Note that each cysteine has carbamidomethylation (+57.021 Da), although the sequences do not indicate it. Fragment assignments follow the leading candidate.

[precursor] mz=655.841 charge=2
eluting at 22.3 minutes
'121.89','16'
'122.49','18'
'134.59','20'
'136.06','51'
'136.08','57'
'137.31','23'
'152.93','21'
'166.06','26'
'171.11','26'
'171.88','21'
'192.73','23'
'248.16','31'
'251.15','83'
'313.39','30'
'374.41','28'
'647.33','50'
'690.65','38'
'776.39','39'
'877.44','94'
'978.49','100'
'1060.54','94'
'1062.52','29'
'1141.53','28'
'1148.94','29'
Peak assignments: {"y2 +TK": 248.16, "y9": 1060.54, "b2 +LH": 251.15, "p-NH3²⁺": 647.33, "Imm-Y": 136.08}
Peptide: LHTSSYQFVTK
Match probability: 60%
Alternatives: anything else, probability 40%
Precursor neutral mass: 1309.667 Da

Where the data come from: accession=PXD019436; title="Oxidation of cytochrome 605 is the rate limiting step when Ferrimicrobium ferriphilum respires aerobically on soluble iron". Derived from Ferrimicrobium acidiphilum DSM 19497. Experimental condition: strain: DSM 19497; material: cells. The enzyme used for digestion was trypsin. Spectra were acquired by HCD fragmentation; the instrument was Orbitrap Fusion.